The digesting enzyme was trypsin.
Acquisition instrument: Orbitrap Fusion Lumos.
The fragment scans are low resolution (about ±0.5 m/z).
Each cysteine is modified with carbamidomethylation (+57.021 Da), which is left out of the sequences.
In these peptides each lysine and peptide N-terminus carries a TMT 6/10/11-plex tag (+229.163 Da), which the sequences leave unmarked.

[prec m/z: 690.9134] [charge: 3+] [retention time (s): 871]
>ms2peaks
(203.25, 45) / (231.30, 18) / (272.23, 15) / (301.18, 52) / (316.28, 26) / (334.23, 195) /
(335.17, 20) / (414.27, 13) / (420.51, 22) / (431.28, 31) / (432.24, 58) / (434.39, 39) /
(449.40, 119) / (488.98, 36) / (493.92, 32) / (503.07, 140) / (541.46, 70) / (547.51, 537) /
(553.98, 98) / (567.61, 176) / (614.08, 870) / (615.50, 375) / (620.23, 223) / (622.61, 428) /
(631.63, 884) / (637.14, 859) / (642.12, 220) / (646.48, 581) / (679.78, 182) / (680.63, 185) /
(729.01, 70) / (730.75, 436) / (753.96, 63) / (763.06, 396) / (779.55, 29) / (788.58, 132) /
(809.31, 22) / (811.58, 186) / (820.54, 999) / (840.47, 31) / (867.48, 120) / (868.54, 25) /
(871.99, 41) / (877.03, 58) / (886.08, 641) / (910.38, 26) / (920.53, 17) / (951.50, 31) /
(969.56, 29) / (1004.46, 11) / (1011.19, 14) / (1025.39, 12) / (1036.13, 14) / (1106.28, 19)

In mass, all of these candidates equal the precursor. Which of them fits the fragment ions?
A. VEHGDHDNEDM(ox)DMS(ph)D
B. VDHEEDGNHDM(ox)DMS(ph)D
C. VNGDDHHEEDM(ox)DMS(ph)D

The peptide is VNGDDHHEEDM(ox)DMS(ph)D (C).

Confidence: 98%
Annotated peaks: 301.18 -> y2; 432.24 -> y3; 547.51 -> y4; 809.31 -> y6; 729.01 -> y11++; 871.99 -> y14++; 615.50 -> b4; 730.75 -> b5; 867.48 -> b6; 434.39 -> b6++; 503.07 -> b7++; 567.61 -> b8++; 763.06 -> b11++; 820.54 -> b12++; 886.08 -> b13++; 203.25 -> y2-H3PO4; 334.23 -> y3-H3PO4; 449.40 -> y4-H3PO4; 840.47 -> y7-H3PO4; 553.98 -> y9-H3PO4++; 622.61 -> y10-H3PO4++; 493.92 -> b7-H2O++; 811.58 -> b12-H2O++; 877.03 -> b13-H2O++; 868.54 -> b6 M+1